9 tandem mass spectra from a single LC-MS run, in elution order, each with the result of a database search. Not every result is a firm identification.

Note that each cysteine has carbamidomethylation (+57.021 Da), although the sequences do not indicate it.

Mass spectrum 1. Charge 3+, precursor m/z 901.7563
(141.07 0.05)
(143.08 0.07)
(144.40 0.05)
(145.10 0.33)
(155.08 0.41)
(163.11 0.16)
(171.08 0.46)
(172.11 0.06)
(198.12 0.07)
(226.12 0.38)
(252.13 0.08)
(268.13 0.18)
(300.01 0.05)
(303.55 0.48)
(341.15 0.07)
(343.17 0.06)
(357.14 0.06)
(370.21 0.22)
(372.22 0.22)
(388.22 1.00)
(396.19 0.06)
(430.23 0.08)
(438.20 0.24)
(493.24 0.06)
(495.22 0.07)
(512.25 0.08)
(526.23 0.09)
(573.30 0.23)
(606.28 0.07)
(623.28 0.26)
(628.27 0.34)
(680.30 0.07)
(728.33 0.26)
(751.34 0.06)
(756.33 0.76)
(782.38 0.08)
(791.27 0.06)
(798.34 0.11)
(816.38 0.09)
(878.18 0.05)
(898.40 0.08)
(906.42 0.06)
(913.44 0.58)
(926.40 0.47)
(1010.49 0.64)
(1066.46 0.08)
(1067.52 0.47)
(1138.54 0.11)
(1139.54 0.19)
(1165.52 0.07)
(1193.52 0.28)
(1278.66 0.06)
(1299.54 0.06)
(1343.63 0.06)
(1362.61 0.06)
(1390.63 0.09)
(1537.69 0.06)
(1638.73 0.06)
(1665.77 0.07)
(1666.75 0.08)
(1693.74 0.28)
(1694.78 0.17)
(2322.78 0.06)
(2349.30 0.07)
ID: GAP[Oxidation]GDRGEP[Oxidation]GPP[Oxidation]GPAGFAGPPGADGQP[Oxidation]GAK
Confidence: 0.35
Fragment ions:
143.08  internal-P[Oxidation]G-CO
155.08  internal-GP
171.08  internal-P[Oxidation]G
226.12  internal-GPA
252.13  internal-GPP
268.13  internal-P[Oxidation]GP
341.15  internal-PGAD
343.17  internal-RGE
357.14  internal-AP[Oxidation]GD
370.21  y4-H2O
388.22  y4
396.19  internal-P[Oxidation]GPAG
438.20  internal-P[Oxidation]GPP[Oxidation]G
493.24  internal-PP[Oxidation]GPAG
495.22  internal-PPGADG
526.23  internal-PGADGQ
573.30  y6
628.27  internal-P[Oxidation]GDRGE
728.33  a8
756.33  b8
816.38  y9
898.40  a10
913.44  y10
926.40  b10
1010.49  y11
1067.52  y12
1138.54  y13
1165.52  a13
1193.52  b13
1665.77  a19
1693.74  b19

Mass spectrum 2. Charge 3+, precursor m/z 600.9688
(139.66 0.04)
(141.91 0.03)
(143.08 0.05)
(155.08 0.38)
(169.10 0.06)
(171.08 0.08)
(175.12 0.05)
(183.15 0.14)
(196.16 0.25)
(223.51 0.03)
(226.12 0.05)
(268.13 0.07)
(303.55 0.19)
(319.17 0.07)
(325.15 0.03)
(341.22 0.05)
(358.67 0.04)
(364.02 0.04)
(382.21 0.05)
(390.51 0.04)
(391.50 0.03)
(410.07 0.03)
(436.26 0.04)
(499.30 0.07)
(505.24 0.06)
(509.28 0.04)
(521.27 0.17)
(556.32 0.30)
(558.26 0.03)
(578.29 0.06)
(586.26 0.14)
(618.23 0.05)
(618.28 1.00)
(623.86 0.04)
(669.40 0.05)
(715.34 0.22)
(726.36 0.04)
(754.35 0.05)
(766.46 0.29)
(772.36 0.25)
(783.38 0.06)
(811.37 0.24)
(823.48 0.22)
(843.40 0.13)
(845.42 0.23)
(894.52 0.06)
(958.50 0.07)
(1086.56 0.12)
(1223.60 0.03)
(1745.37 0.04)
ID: GPP[Oxidation]GPVGPP[Oxidation]GLAGPP[Oxidation]GESGR
Confidence: 0.65
Other possibilities: GP[Oxidation]PGPVGPP[Oxidation]GLAGPP[Oxidation]GESGR (0.05)
Localization is not certain.
Fragment ions under the best match:
143.08  internal-P[Oxidation]G-CO
155.08  b2
171.08  internal-P[Oxidation]G
175.12  y1
226.12  internal-AGP
268.13  b3
319.17  y3
325.15  b4
505.24  y5
521.27  b6
578.29  b7
618.28  y6
715.34  y7
754.35  y8-H2O
772.36  y8
843.40  y9
845.42  b10
958.50  b11
1086.56  b13
1223.60  y13

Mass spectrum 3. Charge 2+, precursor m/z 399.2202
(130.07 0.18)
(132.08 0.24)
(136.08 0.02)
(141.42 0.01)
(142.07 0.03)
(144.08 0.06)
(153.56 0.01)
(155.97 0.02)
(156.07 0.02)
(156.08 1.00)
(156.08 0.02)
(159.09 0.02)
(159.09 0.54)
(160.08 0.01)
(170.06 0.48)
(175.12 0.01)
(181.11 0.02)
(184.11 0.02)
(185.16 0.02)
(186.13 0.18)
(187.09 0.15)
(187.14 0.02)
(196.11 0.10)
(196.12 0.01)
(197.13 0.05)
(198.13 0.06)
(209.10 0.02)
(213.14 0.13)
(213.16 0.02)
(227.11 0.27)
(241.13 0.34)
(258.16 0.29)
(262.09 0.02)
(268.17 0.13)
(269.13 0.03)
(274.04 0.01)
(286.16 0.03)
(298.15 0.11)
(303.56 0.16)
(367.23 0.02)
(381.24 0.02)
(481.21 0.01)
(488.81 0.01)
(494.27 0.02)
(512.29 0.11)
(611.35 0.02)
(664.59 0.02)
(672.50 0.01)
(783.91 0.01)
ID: WVLTAAH
Confidence: 0.98
Fragment ions:
156.08  y1
159.09  imm W
185.16  internal-VL-CO
209.10  y2-H2O
213.16  internal-VL
227.11  y2
258.16  a2
286.16  b2
298.15  y3
494.27  y5-H2O
512.29  y5
611.35  y6

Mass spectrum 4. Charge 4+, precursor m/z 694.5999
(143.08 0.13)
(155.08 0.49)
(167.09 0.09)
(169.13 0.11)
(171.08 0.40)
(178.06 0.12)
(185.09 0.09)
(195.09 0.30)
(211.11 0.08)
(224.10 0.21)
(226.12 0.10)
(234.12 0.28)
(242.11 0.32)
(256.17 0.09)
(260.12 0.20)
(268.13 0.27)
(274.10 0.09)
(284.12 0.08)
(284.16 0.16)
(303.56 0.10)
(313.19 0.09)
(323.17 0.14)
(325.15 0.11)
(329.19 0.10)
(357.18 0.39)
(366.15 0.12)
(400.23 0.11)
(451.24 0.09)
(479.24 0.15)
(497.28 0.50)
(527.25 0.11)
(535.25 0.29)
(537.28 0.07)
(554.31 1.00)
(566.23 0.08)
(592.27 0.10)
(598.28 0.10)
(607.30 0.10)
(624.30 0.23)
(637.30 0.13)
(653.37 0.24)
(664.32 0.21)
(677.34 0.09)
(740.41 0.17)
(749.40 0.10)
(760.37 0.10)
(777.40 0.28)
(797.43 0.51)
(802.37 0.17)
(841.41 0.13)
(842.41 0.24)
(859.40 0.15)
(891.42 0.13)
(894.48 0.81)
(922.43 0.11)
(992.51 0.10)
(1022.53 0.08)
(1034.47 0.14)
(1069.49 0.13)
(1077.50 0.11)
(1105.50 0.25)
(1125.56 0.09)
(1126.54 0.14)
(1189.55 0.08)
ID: unidentified

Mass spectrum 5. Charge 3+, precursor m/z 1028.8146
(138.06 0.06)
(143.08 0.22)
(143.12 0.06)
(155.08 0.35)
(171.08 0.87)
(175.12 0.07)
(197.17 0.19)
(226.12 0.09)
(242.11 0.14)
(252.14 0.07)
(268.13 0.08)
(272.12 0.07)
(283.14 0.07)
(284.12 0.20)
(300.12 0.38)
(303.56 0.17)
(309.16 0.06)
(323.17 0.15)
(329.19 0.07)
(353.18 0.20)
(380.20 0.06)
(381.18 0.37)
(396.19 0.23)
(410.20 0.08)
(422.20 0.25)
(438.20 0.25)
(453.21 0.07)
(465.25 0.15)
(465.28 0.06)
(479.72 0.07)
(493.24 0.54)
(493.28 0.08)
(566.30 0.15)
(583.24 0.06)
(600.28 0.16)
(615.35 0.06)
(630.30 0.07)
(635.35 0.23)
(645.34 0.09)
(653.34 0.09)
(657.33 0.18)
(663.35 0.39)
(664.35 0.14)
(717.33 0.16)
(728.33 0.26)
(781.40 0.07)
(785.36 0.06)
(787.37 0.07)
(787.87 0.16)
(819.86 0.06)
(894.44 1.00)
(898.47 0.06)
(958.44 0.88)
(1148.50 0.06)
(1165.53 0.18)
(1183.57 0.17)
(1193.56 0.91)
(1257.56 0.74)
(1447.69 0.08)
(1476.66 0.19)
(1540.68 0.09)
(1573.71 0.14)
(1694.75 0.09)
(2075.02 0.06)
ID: GLP[Oxidation]GPPGAP[Oxidation]GPQGFQGPPGEP[Oxidation]GEP[Oxidation]GASGPM[Oxidation]GPR
Confidence: 0.25
Other possibilities: GLP[Oxidation]GPPGAP[Oxidation]GPQGFQGPPGEP[Oxidation]GEP[Oxidation]GASGP[Oxidation]MGPR (0.10)
Localization is not certain.
Fragment ions under the best match:
143.12  a2
175.12  y1
226.12  internal-PGA
242.11  internal-GAP[Oxidation]
252.14  internal-GPP
268.13  internal-P[Oxidation]GP
283.14  internal-GPQ
284.12  internal-PGE
300.12  internal-GEP[Oxidation]
309.16  internal-GPPG
323.17  b4-H2O
329.19  y3
380.20  internal-QGPP
381.18  internal-PPGE
396.19  internal-P[Oxidation]GPQ
422.20  internal-P[Oxidation]GPPG
453.21  internal-P[Oxidation]GPQG
479.72  y10²⁺
493.24  internal-P[Oxidation]GPPGA
566.30  y6-CH4SO
583.24  internal-PGEP[Oxidation]GE
600.28  internal-P[Oxidation]GPQGF
630.30  y6
635.35  a8
645.34  b8-H2O
653.34  y7-CH4SO
663.35  b8
717.33  y7
781.40  y9-CH4SO
894.44  y10-CH4SO
958.44  y10
1193.56  y13-CH4SO
1257.56  y13
1447.69  b16
1540.68  y16
1694.75  y18

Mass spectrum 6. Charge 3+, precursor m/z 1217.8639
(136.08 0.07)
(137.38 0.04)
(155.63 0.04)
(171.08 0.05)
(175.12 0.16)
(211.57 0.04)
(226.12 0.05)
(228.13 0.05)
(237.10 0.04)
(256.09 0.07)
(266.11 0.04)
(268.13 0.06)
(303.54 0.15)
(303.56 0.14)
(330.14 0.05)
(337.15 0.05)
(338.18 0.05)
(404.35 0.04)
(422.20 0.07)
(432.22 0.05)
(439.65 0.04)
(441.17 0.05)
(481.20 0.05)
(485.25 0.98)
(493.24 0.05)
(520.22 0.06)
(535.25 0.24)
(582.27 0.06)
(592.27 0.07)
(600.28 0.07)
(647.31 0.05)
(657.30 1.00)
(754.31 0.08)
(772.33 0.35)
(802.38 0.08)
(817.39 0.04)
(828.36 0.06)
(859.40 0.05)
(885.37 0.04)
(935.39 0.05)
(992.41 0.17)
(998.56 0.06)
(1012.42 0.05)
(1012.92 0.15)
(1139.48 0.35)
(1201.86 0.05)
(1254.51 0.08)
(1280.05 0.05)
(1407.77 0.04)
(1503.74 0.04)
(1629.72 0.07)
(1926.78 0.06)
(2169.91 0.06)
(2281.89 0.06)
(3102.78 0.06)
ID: none found

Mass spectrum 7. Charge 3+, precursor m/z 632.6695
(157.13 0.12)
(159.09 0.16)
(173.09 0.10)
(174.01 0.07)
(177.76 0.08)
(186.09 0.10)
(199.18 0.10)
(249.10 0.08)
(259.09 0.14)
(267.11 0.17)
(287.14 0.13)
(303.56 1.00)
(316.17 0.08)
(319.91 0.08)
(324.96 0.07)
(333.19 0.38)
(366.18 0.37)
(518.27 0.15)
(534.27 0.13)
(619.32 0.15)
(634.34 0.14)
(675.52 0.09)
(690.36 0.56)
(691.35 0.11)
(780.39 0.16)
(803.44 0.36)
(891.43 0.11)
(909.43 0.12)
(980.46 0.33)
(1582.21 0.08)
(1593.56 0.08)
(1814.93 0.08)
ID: Q[Deamidated]HVVSVEEALLATGQWK
Confidence: 0.98
Fragment ions:
159.09  imm W
173.09  internal-AT
186.09  internal-GQ
249.10  b2-H2O
259.09  internal-EE
267.11  b2
287.14  internal-TGQ
316.17  y2-NH3
333.19  y2
366.18  b3
518.27  y4
534.27  b5-H2O
619.32  y5
690.36  y6
780.39  b7
803.44  y7
891.43  b8-H2O
909.43  b8
980.46  b9

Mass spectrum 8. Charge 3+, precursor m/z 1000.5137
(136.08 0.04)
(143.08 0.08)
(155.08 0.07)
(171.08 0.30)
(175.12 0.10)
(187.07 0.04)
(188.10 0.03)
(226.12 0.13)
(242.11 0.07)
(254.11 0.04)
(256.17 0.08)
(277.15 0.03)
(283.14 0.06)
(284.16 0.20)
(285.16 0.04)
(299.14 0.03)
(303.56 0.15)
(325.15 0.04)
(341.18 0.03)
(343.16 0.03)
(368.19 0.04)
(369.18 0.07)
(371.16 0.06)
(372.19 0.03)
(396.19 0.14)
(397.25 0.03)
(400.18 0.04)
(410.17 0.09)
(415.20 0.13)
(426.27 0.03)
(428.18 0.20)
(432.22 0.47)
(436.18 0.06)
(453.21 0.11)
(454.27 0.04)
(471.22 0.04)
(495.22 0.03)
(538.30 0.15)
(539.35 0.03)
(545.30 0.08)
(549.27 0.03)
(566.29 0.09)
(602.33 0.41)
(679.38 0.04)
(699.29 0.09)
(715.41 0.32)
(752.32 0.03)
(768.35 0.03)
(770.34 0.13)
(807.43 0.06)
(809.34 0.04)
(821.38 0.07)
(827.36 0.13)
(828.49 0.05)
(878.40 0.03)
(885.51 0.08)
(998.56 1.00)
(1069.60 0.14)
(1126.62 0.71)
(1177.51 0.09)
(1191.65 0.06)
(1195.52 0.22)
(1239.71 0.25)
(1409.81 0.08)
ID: GPSGEP[Oxidation]GTAGPP[Oxidation]GTP[Oxidation]GPQGLLGAP[Oxidation]GILGLP[Oxidation]GSR
Confidence: 0.65
Fragment ions:
143.08  internal-P[Oxidation]G-CO
155.08  b2
171.08  internal-P[Oxidation]G
175.12  y1
187.07  internal-GE
226.12  internal-PQ
242.11  b3
283.14  internal-GPQ
284.16  internal-P[Oxidation]GI
299.14  b4
325.15  internal-GPP[Oxidation]G
341.18  internal-GLP[Oxidation]G
343.16  internal-P[Oxidation]GTA
369.18  internal-PP[Oxidation]GT
371.16  internal-PSGE
396.19  internal-P[Oxidation]GPQ
397.25  internal-P[Oxidation]GIL
400.18  a5
410.17  b5-H2O
415.20  y4-NH3
428.18  b5
432.22  y4
453.21  internal-P[Oxidation]GPQG
454.27  internal-P[Oxidation]GILG
545.30  y5
566.29  internal-P[Oxidation]GPQGL
602.33  y6
699.29  b8
715.41  y7
752.32  b9-H2O
770.34  b9
809.34  b10-H2O
827.36  b10
828.49  y8
885.51  y9
998.56  y10
1069.60  y11
1126.62  y12
1177.51  b14-H2O
1195.52  b14
1239.71  y13
1409.81  y15

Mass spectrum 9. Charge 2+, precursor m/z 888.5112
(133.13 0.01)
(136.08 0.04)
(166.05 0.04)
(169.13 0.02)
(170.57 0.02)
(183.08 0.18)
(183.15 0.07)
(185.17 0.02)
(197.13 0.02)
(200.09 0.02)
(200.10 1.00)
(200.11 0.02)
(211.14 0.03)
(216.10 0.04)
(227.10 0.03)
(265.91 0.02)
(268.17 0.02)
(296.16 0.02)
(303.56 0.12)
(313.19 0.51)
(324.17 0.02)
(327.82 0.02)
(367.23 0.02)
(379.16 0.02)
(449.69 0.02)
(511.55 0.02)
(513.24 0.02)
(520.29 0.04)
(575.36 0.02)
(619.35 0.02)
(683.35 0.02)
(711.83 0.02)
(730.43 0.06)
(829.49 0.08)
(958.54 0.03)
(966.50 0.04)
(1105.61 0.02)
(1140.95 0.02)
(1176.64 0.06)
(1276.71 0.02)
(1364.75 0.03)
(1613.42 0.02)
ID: not identified

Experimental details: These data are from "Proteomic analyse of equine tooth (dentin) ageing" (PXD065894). The sample originates from Equus caballus. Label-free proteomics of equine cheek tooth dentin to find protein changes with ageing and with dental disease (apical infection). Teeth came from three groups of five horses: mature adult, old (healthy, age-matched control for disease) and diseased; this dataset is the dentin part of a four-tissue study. Recorded for this sample: material: dentin. Digestion was done with trypsin. Instrument used: Q Exactive HF.